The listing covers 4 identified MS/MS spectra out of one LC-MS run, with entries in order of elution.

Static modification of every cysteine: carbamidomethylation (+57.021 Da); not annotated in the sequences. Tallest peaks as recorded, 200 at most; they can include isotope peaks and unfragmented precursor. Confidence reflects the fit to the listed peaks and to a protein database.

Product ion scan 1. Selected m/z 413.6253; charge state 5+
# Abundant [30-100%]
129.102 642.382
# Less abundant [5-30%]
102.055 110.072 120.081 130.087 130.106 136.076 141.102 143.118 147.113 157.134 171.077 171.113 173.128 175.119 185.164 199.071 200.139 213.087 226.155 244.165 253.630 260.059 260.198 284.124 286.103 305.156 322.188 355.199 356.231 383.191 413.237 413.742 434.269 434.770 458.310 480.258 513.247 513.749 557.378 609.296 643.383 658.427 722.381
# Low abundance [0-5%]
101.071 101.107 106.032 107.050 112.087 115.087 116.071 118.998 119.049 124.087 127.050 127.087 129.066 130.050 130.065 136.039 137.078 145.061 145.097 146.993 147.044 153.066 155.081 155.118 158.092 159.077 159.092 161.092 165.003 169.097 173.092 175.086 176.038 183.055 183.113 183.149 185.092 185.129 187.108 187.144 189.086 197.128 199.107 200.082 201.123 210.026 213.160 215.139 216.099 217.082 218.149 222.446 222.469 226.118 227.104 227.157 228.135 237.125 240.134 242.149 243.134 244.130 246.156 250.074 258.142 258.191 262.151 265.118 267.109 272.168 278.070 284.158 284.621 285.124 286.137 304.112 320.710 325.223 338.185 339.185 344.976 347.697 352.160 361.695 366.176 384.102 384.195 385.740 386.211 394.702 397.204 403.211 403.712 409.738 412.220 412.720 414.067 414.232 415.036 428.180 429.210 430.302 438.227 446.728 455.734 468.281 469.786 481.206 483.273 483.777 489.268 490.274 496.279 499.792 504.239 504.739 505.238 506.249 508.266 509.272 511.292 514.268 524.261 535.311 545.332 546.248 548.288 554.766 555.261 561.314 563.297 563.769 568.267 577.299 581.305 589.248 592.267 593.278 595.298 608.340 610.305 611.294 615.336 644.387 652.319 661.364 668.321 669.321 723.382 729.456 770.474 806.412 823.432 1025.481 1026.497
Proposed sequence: KDVHEITSDTAPKPDAVLK
Certainty: 99%
Mods: none; Stretches of unproven order: K1-D2, V3-H4, A16-V17
Fragment annotation:
101.107,a1
102.055,Imm-E
110.072,Imm-H
129.102,y1-H2O
130.087,y1-NH3
147.113,y1
226.118,b2-H2O
227.104,b2-NH3
244.130,b2
260.198,y2
284.124,int(PDA)
285.124,int(PDA) 13C
286.103,int(TSD-H2O)
286.137,int(DAV)
304.112,int(TSD)
305.156,b5(2+)
352.160,int(DVH)
361.695,b6(2+)
366.176,int(VHE)
383.191,int(PDAV)
384.195,int(PDAV) 13C
385.740,y7(2+)
403.211,b7-H2O(2+)
403.712,b7-H2O(2+) 13C
412.220,int(KPDA)
430.302,y4
434.269,y8(2+)
434.770,y8(2+) 13C
446.728,b8-H2O(2+)
455.734,b8(2+)
469.786,y9(2+)
480.258,b4
481.206,int(DVHE)
496.279,int(PDAVL)
504.239,b9-H2O(2+)
504.739,b9-H2O(2+) 13C
505.238,b9-H2O(2+) 13C2
509.272,int(PKPDA)
513.247,b9(2+)
513.749,b9(2+) 13C
545.332,y5
554.766,b10-H2O(2+)
555.261,b10-NH3(2+)
563.769,b10(2+)
581.305,a5
592.267,b5-NH3
608.340,int(PKPDAV)
609.296,b5
610.305,b5 13C
642.382,y6
643.383,y6 13C
644.387,y6 13C2
722.381,b6
723.382,b6 13C
770.474,y7
806.412,b7-NH3
823.432,b7
1025.481,b9

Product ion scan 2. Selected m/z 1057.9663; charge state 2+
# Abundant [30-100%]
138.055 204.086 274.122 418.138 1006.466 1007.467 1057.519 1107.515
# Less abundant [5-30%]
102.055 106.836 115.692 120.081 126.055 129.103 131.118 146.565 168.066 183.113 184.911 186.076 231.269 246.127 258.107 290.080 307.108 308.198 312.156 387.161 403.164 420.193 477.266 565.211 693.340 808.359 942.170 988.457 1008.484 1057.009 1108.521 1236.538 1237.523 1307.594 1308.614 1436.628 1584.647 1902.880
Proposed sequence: ICEQFEAETPTDSETTQK with an M+1 precursor
Certainty: 90%
Mods: only the fixed ones; Stretches of unproven order: I1-C2, Q4-F5, A7-E8, P10-D12, S13-E14, T15-K18
Fragment annotation:
102.055,Imm-E
120.081,Imm-F
129.103,y1-H2O
246.127,a2
258.107,int(EQ)
274.122,b2
290.080,int(CE)
403.164,b3
418.138,int(CEQ)
477.266,y4
693.340,y6
988.457,y9-H2O
1006.466,y9
1007.467,y9 13C
1107.515,y10
1108.521,y10 13C
1307.594,y12
1436.628,y13

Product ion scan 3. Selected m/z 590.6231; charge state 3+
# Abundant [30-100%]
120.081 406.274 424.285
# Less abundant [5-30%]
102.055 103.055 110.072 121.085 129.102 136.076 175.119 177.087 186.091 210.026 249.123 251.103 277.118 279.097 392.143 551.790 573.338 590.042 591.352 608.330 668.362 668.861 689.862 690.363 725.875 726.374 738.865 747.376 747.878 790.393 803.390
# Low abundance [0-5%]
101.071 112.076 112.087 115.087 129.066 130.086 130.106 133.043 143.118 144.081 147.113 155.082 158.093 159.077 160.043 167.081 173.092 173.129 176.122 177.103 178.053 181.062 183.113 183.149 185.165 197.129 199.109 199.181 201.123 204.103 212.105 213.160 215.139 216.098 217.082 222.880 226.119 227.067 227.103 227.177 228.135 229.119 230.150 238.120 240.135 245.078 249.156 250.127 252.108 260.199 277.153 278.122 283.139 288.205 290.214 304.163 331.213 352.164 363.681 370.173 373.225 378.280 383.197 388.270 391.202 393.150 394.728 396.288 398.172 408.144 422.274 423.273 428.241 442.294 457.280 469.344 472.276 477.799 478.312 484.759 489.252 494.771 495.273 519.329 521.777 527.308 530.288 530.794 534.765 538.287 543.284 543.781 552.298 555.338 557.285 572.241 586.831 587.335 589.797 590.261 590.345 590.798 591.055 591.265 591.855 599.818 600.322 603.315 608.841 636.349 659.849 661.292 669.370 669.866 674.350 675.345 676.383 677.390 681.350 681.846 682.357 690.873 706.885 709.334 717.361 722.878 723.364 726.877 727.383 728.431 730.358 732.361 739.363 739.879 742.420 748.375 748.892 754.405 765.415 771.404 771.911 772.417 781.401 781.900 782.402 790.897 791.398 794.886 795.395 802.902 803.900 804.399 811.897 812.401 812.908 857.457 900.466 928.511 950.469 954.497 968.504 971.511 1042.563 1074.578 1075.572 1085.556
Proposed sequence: FEDYLNAESRVN[Deamidated]RR
Certainty: 90%
Other contenders: FEDYLN[Deamidated]AESRVNRR, 5%
Mods: deamidation on N12; Stretches of unproven order: A7-E8, S9-R13
Fragment annotation (best match):
102.055,Imm-E
112.087,Imm-R-NH3
120.081,Imm-F
121.085,Imm-F 13C
136.076,Imm-Y
158.093,y1-NH3
175.119,y1
176.122,y1 13C
217.082,int(ES)
227.067,int(ED-H2O)
228.135,int(LN)
245.078,int(ED)
249.123,a2
250.127,a2 13C
251.103,int(DY-CO)
252.108,int(DY-CO) 13C
277.118,b2
277.153,int(YL)
278.122,b2 13C
279.097,int(DY)
392.143,b3
393.150,b3 13C
394.728,y6(2+)
494.771,y8(2+)
495.273,y8(2+) 13C
527.308,y4-H2O
551.790,y9(2+)
599.818,y10-NH3(2+)
600.322,y10-NH3(2+) 13C
608.330,y10(2+)
681.350,y11-NH3(2+)
681.846,y11-NH3(2+) 13C
689.862,y11(2+)
690.363,y11(2+) 13C
738.865,y12-NH3(2+)
739.363,y12-NH3(2+) 13C
747.376,y12(2+)
747.878,y12(2+) 13C
748.375,y12(2+) 13C2
803.390,y13-NH3(2+)
811.897,y13(2+)
812.401,y13(2+) 13C
812.908,y13(2+) 13C2
900.466,y7-NH3

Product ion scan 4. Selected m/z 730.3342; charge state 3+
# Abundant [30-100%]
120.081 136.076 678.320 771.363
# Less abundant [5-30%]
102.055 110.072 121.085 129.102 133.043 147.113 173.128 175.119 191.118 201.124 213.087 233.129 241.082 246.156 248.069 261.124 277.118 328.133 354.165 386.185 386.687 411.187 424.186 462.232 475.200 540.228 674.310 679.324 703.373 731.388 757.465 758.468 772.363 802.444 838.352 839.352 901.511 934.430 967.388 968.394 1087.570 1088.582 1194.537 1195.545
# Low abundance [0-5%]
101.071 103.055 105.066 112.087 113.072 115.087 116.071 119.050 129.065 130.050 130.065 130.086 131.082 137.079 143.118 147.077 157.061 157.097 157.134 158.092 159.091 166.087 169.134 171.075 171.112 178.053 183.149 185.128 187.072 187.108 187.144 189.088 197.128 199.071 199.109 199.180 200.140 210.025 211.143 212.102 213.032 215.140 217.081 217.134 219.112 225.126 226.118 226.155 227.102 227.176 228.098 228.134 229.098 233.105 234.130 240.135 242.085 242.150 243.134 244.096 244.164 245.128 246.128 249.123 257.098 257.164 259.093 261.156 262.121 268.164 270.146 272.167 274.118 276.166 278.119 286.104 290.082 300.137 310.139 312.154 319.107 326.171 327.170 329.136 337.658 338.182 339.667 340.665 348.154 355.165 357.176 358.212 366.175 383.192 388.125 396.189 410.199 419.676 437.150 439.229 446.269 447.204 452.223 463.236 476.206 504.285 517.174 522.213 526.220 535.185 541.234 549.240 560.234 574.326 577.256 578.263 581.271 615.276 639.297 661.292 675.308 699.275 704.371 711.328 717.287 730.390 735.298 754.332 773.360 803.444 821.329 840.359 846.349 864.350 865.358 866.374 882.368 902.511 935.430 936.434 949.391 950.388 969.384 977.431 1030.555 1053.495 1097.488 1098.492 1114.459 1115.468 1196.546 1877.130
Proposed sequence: SCASESLFLPYYPPDSEAR
Certainty: 99%
Mods: only the fixed ones; Stretches of unproven order: S1-C2, S4-E5, S6-L7, S16-E17
Fragment annotation:
102.055,Imm-E
112.087,Imm-R-NH3
120.081,Imm-F
121.085,Imm-F 13C
133.043,Imm-C(cam)
136.076,Imm-Y
137.079,Imm-Y 13C
158.092,y1-NH3
175.119,y1
246.156,y2
248.069,b2
310.139,int(PPD)
319.107,b3
337.658,y6(2+)
358.212,int(FLP)
386.185,y7(2+)
386.687,y7(2+) 13C
388.125,b4-H2O
424.186,int(PYY)
462.232,y4
463.236,y4 13C
517.174,b5-H2O
535.185,b5
549.240,y9(2+)
560.234,y5-NH3
577.256,y5
578.263,y5 13C
674.310,y6
675.308,y6 13C
717.287,b7-H2O
735.298,b7
754.332,y7-NH3
771.363,y7
772.363,y7 13C
773.360,y7 13C2
864.350,b8-H2O
865.358,b8-H2O 13C
882.368,b8
934.430,y8
935.430,y8 13C
936.434,y8 13C2
977.431,b9-H2O
1097.488,y9
1098.492,y9 13C
1194.537,y10
1195.545,y10 13C
1196.546,y10 13C2

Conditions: The sample originates from Homo sapiens. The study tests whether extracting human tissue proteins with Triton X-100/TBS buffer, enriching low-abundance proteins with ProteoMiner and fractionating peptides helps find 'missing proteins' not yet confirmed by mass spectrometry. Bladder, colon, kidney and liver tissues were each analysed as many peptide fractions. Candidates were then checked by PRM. The sample: material: colon tissue; method: LC-MS/MS, Q Exactive HF. Digestion protease: trypsin. Ions fragmented via HCD.